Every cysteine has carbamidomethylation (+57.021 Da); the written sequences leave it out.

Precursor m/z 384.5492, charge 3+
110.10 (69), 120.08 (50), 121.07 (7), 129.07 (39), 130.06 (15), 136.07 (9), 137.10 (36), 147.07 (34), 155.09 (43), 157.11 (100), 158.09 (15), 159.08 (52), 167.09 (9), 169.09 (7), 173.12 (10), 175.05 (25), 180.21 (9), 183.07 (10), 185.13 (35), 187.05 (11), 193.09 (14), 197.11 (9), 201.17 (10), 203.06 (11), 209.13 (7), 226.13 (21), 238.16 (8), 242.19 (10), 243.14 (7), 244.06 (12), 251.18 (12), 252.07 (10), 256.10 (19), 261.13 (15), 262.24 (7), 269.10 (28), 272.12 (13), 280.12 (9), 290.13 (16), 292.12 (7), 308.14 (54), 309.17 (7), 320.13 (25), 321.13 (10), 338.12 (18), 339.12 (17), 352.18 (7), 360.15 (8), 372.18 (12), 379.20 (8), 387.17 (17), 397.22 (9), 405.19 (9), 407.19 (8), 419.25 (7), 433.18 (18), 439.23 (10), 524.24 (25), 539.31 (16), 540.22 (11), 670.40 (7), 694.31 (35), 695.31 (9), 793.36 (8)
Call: ALSSVGLHMTK(+8.01) (confident)
Mass error: -0.2 ppm | Matched intensity: 38% | Cleavages seen: 8 of 10 | Source protein: Spliceosome associated factor 3, U4/U6 recycling protein (SART3, Q15020) | Observed mass: 1150.626 Da | Order taken from the database: A1-L2, G6-L7
Fragment assignments: 157.11 = a2; 110.10 = Imm-H; 155.09 = y1; 137.10 = y1-H2O; 185.13 = b2; 694.31 = y6; 524.24 = y4; 256.10 = y2; 387.17 = y3; 272.12 = b3; 244.06 = a3; 695.31 = y6 isotope; 167.09 = b2-H2O; 397.22 = y7 2+; 793.36 = y7; 238.16 = y2-H2O

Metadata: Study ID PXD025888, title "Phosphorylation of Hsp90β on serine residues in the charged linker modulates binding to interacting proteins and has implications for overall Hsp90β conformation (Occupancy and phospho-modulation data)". The sample material stems from Homo sapiens. The spectra were recorded on Orbitrap Fusion. Expect fragment mass errors of up to 0.5 m/z.